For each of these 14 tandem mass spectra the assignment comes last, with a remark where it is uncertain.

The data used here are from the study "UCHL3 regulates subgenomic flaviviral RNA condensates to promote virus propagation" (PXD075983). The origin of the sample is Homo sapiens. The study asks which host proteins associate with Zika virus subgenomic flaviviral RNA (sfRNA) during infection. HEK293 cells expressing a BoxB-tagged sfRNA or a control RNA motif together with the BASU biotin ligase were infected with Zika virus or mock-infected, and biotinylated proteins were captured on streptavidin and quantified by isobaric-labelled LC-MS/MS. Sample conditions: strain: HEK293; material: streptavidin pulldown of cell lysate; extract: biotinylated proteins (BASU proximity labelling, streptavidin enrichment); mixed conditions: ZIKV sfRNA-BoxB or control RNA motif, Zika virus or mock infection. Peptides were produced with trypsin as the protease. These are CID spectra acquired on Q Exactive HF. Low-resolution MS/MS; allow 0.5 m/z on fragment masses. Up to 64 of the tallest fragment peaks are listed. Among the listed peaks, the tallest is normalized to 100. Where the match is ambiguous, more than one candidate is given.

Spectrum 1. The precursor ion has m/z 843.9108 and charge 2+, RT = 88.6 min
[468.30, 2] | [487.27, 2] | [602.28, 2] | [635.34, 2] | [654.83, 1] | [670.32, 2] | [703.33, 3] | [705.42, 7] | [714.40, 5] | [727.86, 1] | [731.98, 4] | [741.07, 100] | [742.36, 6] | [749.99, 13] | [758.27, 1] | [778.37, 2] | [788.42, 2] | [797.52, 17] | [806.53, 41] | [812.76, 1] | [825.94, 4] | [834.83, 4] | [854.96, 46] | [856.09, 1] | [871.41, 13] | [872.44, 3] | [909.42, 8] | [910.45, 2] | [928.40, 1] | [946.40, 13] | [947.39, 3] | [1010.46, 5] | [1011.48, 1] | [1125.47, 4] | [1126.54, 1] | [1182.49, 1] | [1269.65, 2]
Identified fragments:
778.37  y9
946.40  y11 +PA
670.32  b3 +(+304.21)-YDS
909.42  b6 +APA
1010.46  b7 +T
1125.47  b8 +D
1182.49  b9 +G
1269.65  b10 +S
928.40  y11-H2O
834.83  p-H2O(2+)
910.45  b6 M+1
947.39  y11 M+1
1011.48  b7 M+1
1126.54  b8 M+1
Ranking:
1) (+304.21)-YDSAPATDGSGTALG, 99%
PTMs: a TMTpro tag on the N-terminus; Calculated monoisotopic mass: 1685.8069 Da; Explained intensity: 15%; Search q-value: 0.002

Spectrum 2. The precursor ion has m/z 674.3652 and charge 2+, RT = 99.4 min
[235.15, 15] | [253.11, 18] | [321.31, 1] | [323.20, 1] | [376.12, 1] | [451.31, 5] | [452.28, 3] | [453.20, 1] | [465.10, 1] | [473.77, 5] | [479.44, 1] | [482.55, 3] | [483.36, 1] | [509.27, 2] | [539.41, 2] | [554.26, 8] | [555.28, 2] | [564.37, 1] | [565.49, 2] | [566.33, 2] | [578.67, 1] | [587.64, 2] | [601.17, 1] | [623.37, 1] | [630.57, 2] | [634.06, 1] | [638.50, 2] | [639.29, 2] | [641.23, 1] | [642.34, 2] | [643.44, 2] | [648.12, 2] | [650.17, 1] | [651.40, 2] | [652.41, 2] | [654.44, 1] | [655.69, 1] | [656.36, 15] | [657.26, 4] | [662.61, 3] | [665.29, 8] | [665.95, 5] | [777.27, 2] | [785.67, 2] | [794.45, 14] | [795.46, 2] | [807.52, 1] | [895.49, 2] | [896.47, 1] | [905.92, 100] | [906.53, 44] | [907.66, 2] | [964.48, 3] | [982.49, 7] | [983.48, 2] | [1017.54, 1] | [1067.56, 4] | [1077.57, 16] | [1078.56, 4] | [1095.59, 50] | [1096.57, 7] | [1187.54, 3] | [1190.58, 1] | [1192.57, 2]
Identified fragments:
253.11  y2 +PH
554.26  y5 +TSL
452.28  b1 +(+304.21)-F
565.49  b2 +L
794.45  b4 +ND
982.49  b6 +TS
1095.59  b7 +L
235.15  y2-H2O
964.48  b6-H2O
1077.57  b7-H2O
1067.56  a7
665.29  p-H2O(2+)
555.28  y5 M+1
795.46  b4 M+1
983.48  b6 M+1
1096.57  b7 M+1
Ranking:
1) (+304.21)-FLNDTSLPH, 99%
PTMs: a TMTpro tag on the N-terminus; Calculated monoisotopic mass: 1346.7155 Da; Explained intensity: 39%; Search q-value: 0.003

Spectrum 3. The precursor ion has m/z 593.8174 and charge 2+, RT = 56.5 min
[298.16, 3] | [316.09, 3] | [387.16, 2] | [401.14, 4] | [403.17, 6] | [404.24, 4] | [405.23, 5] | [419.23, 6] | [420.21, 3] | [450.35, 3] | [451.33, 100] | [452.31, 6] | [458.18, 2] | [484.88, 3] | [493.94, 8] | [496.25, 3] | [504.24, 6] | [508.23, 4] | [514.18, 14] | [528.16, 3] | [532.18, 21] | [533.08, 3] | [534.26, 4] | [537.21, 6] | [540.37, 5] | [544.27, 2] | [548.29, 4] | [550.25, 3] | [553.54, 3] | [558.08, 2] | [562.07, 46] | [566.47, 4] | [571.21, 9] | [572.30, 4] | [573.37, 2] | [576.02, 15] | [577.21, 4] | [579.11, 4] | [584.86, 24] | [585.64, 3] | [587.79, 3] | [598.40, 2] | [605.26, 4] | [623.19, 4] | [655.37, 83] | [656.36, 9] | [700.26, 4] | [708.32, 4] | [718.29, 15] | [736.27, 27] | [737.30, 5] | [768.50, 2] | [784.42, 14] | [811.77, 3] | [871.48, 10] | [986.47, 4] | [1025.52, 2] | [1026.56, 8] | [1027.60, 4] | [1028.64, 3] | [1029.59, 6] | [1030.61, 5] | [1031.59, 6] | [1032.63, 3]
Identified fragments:
451.33  y1 +K(+304.21)
598.40  y2 +F
655.37  y3 +G
784.42  y4 +E
871.48  y5 +S
986.47  y6 +D
316.09  b3 +ISD
403.17  b4 +S
532.18  b5 +E
736.27  b7 +GF
298.16  b3-H2O
514.18  b5-H2O
571.21  b6-H2O
718.29  b7-H2O
504.24  a5
708.32  a7
584.86  p-H2O(2+)
452.31  y1 M+1
533.08  b5 M+1
572.30  b6-H2O M+1
656.36  y3 M+1
737.30  b7 M+1
Ranking:
1) ISDSEGFK(+304.21), 99%
PTMs: a TMTpro tag on K8; Calculated monoisotopic mass: 1185.6202 Da; Explained intensity: 64%; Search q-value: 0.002

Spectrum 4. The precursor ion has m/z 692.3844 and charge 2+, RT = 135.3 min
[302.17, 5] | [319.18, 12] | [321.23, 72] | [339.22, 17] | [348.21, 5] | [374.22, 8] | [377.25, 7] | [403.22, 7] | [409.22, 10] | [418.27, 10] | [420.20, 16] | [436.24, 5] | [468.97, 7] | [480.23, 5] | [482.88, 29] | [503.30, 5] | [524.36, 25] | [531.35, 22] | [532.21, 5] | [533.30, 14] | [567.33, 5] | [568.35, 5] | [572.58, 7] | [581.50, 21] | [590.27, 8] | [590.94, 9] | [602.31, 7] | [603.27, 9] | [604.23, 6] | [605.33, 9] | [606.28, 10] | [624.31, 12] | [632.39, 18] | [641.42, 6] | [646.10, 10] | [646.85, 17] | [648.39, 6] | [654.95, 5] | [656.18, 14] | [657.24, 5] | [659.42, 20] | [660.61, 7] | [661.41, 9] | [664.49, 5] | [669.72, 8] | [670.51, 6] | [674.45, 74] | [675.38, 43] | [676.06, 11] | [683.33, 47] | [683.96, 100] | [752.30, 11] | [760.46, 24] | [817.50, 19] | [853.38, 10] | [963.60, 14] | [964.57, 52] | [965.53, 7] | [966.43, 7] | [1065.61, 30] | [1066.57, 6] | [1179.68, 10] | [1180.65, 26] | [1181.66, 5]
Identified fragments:
319.18  y2 +NW
420.20  y3 +T
567.33  y4 +F
624.31  y5 +G
752.30  y6 +Q
853.38  y7 +T
418.27  b1 +(+304.21)-L
531.35  b2 +L
632.39  b3 +T
760.46  b4 +Q
817.50  b5 +G
964.57  b6 +F
1065.61  b7 +T
1179.68  b8 +N
302.17  y2-NH3
403.22  y3-NH3
606.28  y5-H2O
503.30  a2
683.33  p-H2O(2+)
532.21  b2 M+1
965.53  b6 M+1
1066.57  b7 M+1
Ranking:
1) (+304.21)-LLTQGFTNW, 99%
PTMs: a TMTpro tag on the N-terminus; Calculated monoisotopic mass: 1382.7519 Da; Explained intensity: 33%; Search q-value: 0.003

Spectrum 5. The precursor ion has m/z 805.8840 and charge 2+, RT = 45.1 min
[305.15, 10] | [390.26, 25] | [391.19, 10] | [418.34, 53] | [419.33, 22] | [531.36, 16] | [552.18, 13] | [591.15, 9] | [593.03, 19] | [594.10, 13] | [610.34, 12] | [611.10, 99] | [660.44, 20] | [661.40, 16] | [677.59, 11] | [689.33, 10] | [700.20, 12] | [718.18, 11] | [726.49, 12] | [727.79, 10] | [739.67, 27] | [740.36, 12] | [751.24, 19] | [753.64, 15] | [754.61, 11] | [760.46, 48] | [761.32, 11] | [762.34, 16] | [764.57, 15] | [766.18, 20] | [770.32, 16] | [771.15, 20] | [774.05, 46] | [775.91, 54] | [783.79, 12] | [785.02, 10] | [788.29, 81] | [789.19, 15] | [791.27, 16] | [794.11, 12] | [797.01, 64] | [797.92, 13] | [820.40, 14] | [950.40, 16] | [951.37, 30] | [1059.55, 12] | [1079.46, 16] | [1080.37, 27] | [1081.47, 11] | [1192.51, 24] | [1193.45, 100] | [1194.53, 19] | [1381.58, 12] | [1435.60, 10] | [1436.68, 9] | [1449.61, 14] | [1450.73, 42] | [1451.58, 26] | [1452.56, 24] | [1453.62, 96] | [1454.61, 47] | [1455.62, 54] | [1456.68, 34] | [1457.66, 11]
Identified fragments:
552.18  y4
689.33  y5 +H
950.40  y7 +C(+57.02)T
1079.46  y8 +E
1192.51  y9 +I
418.34  b1 +(+304.21)-I
531.36  b2 +I
660.44  b3 +E
820.40  b4 +C(+57.02)
1435.60  b9
390.26  a1
1436.68  b9 M+1
Ranking:
1) (+304.21)-IIEC(+57.02)THC(+57.02)GC(+57.02)R picked at isotope +1, 90%
PTMs: a TMTpro tag on the N-terminus, carbamidomethylation on C4, carbamidomethylation on C7 and carbamidomethylation on C9; Calculated monoisotopic mass: 1608.7495 Da; Explained intensity: 14%; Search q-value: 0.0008

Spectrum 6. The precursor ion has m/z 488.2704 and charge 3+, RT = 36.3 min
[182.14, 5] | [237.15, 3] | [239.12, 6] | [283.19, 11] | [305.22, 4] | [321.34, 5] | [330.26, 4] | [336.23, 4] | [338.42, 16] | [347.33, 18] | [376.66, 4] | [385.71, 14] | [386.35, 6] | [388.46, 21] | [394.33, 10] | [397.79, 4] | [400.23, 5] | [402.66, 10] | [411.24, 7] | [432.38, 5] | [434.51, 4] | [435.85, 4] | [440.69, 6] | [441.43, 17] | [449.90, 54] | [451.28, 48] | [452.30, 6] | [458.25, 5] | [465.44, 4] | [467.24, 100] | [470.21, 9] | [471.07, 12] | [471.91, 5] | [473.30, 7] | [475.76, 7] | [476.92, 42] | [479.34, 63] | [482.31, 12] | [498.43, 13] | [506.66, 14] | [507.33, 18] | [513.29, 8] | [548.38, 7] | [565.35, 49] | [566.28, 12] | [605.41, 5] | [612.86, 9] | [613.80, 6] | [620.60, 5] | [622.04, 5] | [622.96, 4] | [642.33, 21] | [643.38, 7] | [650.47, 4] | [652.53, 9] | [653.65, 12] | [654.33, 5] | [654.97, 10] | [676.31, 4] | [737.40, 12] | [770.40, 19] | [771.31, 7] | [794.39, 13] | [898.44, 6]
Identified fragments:
451.28  y1 +K(+304.21)
565.35  y2 +N
283.19  y2(2+)
347.33  y3(2+) +Q
411.24  y4(2+) +Q
475.76  y5(2+) +E
237.15  b2 +VH
400.23  b3 +Y
513.29  b4 +L
642.33  b5 +E
770.40  b6 +Q
385.71  b6(2+)
898.44  b7 +Q
449.90  b7(2+)
506.66  b8(2+) +N
482.31  p-H2O(3+)
452.30  y1 M+1
566.28  y2 M+1
643.38  b5 M+1
771.31  b6 M+1
Ranking:
1) VHYLEQQNK(+304.21), 99%
PTMs: a TMTpro tag on K9; Calculated monoisotopic mass: 1461.7901 Da; Explained intensity: 39%; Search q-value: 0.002

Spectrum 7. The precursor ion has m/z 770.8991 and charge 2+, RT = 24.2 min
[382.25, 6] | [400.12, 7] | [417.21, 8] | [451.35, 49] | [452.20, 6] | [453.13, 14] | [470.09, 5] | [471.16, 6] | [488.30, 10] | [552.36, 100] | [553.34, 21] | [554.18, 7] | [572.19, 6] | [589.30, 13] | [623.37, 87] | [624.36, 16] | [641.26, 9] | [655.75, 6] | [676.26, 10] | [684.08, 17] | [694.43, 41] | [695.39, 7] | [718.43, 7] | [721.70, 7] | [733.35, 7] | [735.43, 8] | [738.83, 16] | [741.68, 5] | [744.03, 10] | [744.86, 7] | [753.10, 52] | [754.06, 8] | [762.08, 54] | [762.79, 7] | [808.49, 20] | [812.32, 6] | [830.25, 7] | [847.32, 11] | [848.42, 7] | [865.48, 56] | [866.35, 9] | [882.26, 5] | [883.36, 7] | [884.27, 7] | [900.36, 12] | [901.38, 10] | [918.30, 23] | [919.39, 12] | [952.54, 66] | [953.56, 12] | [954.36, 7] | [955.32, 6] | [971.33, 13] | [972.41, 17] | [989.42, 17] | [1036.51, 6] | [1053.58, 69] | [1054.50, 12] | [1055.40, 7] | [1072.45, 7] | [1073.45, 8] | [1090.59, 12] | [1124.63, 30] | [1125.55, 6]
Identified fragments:
451.35  y1 +K(+304.21)
552.36  y2 +T
623.37  y3 +A
694.43  y4 +A
808.49  y5 +N
865.48  y6 +G
952.54  y7 +S
1053.58  y8 +T
1124.63  y9 +A
684.08  y12(2+) +GNA
417.21  b5
488.30  b6 +A
589.30  b7 +T
676.26  b8 +S
733.35  b9 +G
847.32  b10 +N
918.30  b11 +A
989.42  b12 +A
1090.59  b13 +T
1036.51  y8-NH3
400.12  b5-NH3
470.09  b6-H2O
471.16  b6-NH3
572.19  b7-NH3
830.25  b10-NH3
900.36  b11-H2O
971.33  b12-H2O
972.41  b12-NH3
1072.45  b13-H2O
1073.45  b13-NH3
762.08  p-H2O(2+)
452.20  y1 M+1
553.34  y2 M+1
624.36  y3 M+1
695.39  y4 M+1
866.35  y6 M+1
919.39  b11 M+1
953.56  y7 M+1
1054.50  y8 M+1
1125.55  y9 M+1
Ranking:
1) SSGNAATSGNAATK(+304.21), 99%
PTMs: a TMTpro tag on K14; Calculated monoisotopic mass: 1539.7814 Da; Explained intensity: 79%; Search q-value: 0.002

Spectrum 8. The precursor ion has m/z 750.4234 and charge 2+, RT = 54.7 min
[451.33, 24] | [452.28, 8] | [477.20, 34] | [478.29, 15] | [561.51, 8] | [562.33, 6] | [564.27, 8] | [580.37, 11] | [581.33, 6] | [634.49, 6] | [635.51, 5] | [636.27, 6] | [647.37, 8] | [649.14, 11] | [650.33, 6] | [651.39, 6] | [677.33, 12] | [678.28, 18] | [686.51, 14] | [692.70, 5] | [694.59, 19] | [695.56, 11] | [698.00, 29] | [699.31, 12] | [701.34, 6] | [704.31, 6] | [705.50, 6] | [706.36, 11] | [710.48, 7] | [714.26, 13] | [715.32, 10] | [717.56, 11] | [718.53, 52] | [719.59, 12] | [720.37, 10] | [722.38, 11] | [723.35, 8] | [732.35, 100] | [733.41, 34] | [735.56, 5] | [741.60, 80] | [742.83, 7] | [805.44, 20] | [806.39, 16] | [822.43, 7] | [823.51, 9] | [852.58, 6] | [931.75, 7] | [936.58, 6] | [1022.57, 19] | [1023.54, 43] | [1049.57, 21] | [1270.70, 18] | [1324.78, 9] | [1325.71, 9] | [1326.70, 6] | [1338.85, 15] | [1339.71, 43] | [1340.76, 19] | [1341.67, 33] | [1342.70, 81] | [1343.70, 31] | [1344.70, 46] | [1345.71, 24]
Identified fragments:
451.33  y1 +K(+304.21)
580.37  y2 +E
822.43  y4 +QN
1022.57  y6 +SI
477.20  b2 +(+304.21)-GD
564.27  b3 +S
677.33  b4 +I
805.44  b5 +Q
452.28  y1 M+1
478.29  b2 M+1
581.33  y2 M+1
Ranking:
1) (+304.21)-GDSIQNEK(+304.21) picked at isotope +1, 85%
2) (+304.21)-GDSIQN(+0.98)EK(+304.21), 10%
PTMs: a TMTpro tag on the N-terminus and a TMTpro tag on K8; Calculated monoisotopic mass: 1497.8284 Da; Explained intensity: 14%; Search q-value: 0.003

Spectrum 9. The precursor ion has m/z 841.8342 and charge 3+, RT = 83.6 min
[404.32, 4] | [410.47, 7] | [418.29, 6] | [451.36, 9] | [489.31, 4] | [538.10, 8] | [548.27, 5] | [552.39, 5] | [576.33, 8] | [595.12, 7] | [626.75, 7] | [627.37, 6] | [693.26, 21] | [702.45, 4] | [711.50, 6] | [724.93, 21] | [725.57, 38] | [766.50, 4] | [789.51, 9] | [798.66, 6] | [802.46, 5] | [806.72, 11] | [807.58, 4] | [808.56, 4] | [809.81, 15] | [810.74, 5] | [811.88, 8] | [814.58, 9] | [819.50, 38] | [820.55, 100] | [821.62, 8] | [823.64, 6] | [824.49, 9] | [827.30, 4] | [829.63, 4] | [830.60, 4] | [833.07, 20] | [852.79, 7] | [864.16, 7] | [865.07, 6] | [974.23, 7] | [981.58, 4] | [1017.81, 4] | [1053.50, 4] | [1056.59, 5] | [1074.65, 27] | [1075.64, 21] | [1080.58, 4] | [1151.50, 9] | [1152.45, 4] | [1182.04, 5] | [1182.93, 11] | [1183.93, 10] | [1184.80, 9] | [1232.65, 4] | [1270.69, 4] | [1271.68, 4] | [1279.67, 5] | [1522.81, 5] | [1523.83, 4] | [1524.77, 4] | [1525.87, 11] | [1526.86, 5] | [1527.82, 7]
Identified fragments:
451.36  y1 +K(+304.21)
819.50  y5
1074.65  y8 +PGT
1270.69  y10 +PV
974.23  y13(2+) +PM(+15.99)K(+304.21)
1017.81  y14(2+) +S
418.29  b1 +(+304.21)-L
489.31  b2 +A
576.33  b3 +S
820.55  b5 +PM(+15.99)
724.93  b8(2+) +K(+304.21)PV
1056.59  y8-H2O
821.62  b5 M+1
1075.64  y8 M+1
1271.68  y10 M+1
Ranking:
1) (+304.21)-LASPM(+15.99)K(+304.21)PVPGTPPSSK(+304.21) picked at isotope +1, 95%
PTMs: a TMTpro tag on the N-terminus, oxidation on M5, a TMTpro tag on K6 and a TMTpro tag on K16; Calculated monoisotopic mass: 2521.4760 Da; Explained intensity: 42%; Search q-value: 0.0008

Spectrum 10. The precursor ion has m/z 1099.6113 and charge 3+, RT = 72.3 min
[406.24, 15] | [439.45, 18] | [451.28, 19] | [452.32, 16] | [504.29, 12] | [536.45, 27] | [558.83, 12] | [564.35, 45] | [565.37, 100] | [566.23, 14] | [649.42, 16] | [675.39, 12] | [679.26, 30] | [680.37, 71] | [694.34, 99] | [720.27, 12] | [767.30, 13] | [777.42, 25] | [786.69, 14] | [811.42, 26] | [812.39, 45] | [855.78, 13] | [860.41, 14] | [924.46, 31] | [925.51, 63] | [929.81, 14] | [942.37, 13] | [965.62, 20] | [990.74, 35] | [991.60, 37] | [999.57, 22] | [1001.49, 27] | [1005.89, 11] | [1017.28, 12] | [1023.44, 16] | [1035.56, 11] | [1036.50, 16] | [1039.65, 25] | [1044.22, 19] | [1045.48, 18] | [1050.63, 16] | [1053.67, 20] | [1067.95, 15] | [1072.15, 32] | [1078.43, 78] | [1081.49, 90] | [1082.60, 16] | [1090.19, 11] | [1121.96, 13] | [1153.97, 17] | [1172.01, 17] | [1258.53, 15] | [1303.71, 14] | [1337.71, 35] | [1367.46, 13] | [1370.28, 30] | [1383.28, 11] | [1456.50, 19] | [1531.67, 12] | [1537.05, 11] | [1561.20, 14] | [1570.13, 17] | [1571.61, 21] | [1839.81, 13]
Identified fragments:
451.28  y1 +K(+304.21)
564.35  y2 +L
1081.49  y6
1337.71  y8 +QQ
990.74  b4
1172.01  b19(2+)
675.39  y3-NH3
1082.60  y6 M+1
Ranking:
1) (+304.21)-GPVK(+304.21)PTGGPGGGGTQTQQQM(+15.99)NQLK(+304.21) picked at isotope +2, 55%

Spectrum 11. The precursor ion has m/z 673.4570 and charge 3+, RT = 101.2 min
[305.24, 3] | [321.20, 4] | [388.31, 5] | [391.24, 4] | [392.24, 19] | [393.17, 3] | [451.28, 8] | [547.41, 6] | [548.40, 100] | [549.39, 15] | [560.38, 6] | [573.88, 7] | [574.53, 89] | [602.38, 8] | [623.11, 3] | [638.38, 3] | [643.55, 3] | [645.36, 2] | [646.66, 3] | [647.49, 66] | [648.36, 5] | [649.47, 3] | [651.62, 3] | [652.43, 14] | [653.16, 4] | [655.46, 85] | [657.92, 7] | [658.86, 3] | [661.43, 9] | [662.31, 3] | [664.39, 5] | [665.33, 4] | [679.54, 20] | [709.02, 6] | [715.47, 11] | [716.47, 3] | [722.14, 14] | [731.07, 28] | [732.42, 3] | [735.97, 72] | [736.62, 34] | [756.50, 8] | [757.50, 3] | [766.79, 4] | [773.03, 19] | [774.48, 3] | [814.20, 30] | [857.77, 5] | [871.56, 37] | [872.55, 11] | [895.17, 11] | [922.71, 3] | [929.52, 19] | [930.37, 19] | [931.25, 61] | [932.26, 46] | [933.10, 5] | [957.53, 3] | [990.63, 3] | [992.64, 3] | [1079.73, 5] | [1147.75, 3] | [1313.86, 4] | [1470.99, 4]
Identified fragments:
451.28  y1 +K(+304.21)
548.40  y2 +P
661.43  y3 +I
774.48  y4 +L
871.56  y5 +P
652.43  y6(2+) +K(+304.21)
709.02  y7(2+) +I
814.20  y9(2+) +PI
392.24  b1 +(+304.21)-S
602.38  b3 +PI
715.47  b4 +I
1147.75  b5 +K(+304.21)
574.53  b5(2+)
623.11  b6(2+) +P
679.54  b7(2+) +L
1470.99  b8 +I
735.97  b8(2+)
393.17  b1 M+1
549.39  y2 M+1
662.31  y3 M+1
716.47  b4 M+1
872.55  y5 M+1
Ranking:
1) (+304.21)-SPIIK(+304.21)PLIPK(+304.21), 99%
PTMs: a TMTpro tag on the N-terminus, a TMTpro tag on K5 and a TMTpro tag on K10; Calculated monoisotopic mass: 2017.3485 Da; Explained intensity: 47%; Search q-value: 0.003

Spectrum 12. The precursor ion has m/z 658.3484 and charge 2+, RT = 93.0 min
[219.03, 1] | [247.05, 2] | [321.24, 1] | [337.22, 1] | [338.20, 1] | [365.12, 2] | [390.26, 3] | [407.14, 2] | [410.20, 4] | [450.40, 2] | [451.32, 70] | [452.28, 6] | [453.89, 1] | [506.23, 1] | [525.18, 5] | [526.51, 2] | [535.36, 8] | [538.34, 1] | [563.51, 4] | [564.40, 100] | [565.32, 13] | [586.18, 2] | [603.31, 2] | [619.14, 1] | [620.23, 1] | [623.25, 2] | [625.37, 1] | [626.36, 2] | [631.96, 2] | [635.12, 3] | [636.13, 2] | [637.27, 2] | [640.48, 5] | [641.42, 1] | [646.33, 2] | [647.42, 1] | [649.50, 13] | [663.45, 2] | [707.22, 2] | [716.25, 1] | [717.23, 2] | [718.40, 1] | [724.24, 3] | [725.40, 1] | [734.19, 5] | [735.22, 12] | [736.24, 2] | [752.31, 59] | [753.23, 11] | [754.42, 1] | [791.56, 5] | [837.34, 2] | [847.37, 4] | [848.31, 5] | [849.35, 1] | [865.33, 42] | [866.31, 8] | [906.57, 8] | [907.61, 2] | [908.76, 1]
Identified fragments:
451.32  y1 +K(+304.21)
564.40  y2 +L
663.45  y3 +V
791.56  y4 +Q
906.57  y5 +D
535.36  y6(2+) +Y
247.05  b2 +DM
410.20  b3 +Y
525.18  b4 +D
752.31  b6 +QV
865.33  b7 +L
735.22  b6-NH3
847.37  b7-H2O
848.31  b7-NH3
724.24  a6
649.50  p-H2O(2+)
452.28  y1 M+1
565.32  y2 M+1
736.24  b6-NH3 M+1
753.23  b6 M+1
849.35  b7-NH3 M+1
866.31  b7 M+1
907.61  y5 M+1
Ranking:
1) DMYDQVLK(+304.21), 99%
PTMs: a TMTpro tag on K8; Calculated monoisotopic mass: 1314.6814 Da; Explained intensity: 85%; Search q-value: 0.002

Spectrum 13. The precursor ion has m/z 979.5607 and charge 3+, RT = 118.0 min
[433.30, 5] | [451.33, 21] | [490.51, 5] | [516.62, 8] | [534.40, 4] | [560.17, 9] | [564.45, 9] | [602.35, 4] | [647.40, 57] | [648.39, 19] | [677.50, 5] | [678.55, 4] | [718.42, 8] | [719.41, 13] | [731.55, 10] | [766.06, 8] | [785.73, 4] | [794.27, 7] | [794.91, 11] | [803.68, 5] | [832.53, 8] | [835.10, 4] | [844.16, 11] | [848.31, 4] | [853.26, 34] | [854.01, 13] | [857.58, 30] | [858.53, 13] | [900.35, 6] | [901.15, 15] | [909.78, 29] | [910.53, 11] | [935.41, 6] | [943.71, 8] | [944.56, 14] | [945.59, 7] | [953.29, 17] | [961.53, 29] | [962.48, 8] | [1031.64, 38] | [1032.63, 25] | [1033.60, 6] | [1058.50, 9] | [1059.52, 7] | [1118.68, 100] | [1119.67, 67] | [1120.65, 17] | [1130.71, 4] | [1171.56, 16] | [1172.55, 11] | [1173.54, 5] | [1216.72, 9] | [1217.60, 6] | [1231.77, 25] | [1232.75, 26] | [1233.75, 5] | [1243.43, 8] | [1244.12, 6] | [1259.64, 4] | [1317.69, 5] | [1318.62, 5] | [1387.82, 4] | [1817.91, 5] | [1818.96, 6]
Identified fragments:
451.33  y1 +K(+304.21)
564.45  y2 +L
677.50  y3 +L
1031.64  y6 +PQE
1118.68  y7 +S
560.17  y7(2+)
1231.77  y8 +I
1387.82  y10 +GV
534.40  b2 +(+304.21)-QT
647.40  b3 +L
857.58  b5 +PI
944.56  b6 +S
1216.72  b9 +GSQ
1317.69  b10 +T
731.55  b12(2+) +GS
803.68  b14(2+) +SG
853.26  b15(2+) +V
1817.91  b16 +I
909.78  b16(2+)
953.29  b17(2+) +S
766.06  b13-H2O(2+)
844.16  b15-H2O(2+)
794.91  b14-H2O(2+) or b14-NH3(2+)
648.39  b3 M+1
858.53  b5 M+1
945.59  b6 M+1
1032.63  y6 M+1
1119.67  y7 M+1
1217.60  b9 M+1
1818.96  b16 M+1
Ranking:
1) (+304.21)-QTLPISGSQTGSSGVISPQELLK(+304.21) picked at isotope +1, 98%
PTMs: a TMTpro tag on the N-terminus and a TMTpro tag on K23; Calculated monoisotopic mass: 2934.6523 Da; Explained intensity: 67%; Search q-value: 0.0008

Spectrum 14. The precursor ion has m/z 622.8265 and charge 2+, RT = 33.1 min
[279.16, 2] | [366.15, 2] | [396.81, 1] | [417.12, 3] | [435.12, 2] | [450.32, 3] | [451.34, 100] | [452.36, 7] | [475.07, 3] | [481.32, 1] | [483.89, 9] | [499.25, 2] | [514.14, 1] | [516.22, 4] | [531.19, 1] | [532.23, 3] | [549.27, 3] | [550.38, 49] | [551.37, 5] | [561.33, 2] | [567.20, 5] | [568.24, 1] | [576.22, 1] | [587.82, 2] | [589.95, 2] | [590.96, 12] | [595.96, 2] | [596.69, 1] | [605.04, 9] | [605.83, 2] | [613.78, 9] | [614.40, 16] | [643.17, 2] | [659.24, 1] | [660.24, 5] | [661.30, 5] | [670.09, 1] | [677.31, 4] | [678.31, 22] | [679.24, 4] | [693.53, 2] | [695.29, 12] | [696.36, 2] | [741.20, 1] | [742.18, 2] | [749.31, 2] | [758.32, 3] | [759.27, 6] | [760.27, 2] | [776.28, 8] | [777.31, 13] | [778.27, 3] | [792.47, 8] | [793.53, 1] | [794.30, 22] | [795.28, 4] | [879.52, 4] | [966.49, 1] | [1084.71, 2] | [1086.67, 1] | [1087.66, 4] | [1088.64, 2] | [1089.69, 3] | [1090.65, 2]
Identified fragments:
451.34  y1 +K(+304.21)
550.38  y2 +V
792.47  y4 +NQ
879.52  y5 +S
483.89  y6(2+) +S
279.16  b2 +YD
366.15  b3 +S
567.20  b5 +SN
695.29  b6 +Q
794.30  b7 +V
435.12  b4-H2O
549.27  b5-H2O
677.31  b6-H2O
776.28  b7-H2O
777.31  b7-NH3
678.31  y3 or b6-NH3
613.78  p-H2O(2+)
452.36  y1 M+1
551.37  y2 M+1
568.24  b5 M+1
696.36  b6 M+1
778.27  b7-NH3 M+1
793.53  y4 M+1
795.28  b7 M+1
Ranking:
1) YDSSNQVK(+304.21), 99%
PTMs: a TMTpro tag on K8; Calculated monoisotopic mass: 1243.6369 Da; Explained intensity: 71%; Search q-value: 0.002